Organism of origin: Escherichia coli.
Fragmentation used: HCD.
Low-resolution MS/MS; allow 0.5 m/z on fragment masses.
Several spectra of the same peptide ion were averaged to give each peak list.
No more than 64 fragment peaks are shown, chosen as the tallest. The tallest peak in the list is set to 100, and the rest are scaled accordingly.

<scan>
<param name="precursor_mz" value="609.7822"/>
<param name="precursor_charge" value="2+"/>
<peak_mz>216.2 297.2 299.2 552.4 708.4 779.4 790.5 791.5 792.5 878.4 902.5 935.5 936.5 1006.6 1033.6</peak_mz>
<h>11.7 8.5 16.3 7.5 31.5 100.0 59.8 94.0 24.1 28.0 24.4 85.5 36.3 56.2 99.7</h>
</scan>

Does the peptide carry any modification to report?
Yes, report carbamidomethylation on C7.

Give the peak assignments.
708.4 (y5) | 779.4 (y6) | 878.4 (y7) | 935.5 (y8) | 1006.6 (y9) | 552.4 (y10++) | 936.5 (y8 iso1)

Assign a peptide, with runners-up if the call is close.
  DPAGVAC[Carbamidomethyl]EPFR, probability 99%

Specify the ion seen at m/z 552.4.
Ion y10++ is the peak at m/z 552.4: the last 10 residues (PAGVACEPFR), charge 2+.